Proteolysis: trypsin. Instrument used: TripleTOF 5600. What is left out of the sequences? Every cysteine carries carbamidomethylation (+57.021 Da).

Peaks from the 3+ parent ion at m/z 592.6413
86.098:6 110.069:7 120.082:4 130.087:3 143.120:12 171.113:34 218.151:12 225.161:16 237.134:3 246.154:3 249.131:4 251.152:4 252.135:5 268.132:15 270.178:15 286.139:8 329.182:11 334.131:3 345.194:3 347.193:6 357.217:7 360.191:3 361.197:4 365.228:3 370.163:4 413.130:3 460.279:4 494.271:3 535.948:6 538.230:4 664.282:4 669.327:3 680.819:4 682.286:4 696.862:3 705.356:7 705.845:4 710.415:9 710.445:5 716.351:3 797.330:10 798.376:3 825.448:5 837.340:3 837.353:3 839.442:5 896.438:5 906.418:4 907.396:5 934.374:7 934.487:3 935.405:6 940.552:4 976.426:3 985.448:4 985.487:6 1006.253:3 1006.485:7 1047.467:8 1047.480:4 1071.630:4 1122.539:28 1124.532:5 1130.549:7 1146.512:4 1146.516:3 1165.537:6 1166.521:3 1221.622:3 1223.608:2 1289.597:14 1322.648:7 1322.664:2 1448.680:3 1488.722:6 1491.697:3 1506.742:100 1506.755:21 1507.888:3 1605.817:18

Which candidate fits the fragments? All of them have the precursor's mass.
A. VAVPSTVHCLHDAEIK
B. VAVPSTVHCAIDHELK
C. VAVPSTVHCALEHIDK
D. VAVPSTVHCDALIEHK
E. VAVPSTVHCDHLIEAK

E, peptide VAVPSTVHCDHLIEAK. Matched ions (b and y): 11 for A, 10 for B, 10 for C, 11 for D and 14 for E.

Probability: 99%
Identified fragments: imm. L/I = 86.098 | imm. H = 110.069 | y1-NH3 = 130.087 | a2 = 143.120 | b2 = 171.113 | y2 = 218.151 | int(VH) = 237.134 | int(HL) = 251.152 | int(PST-H2O) = 268.132 | b3 = 270.178 | int(PST) = 286.139 | y3-H2O = 329.182 | y3 = 347.193 | int(HCD) = 413.130 | y4 = 460.279 | y14(3+) = 535.948 | y12(2+) = 705.356 | y6 = 710.415 | y7 = 825.448 | y8 = 985.487 | y9 = 1122.539 | y10 = 1221.622 | y11 = 1322.648 | y13-H2O = 1488.722 | y13 = 1506.742 | y14 = 1605.817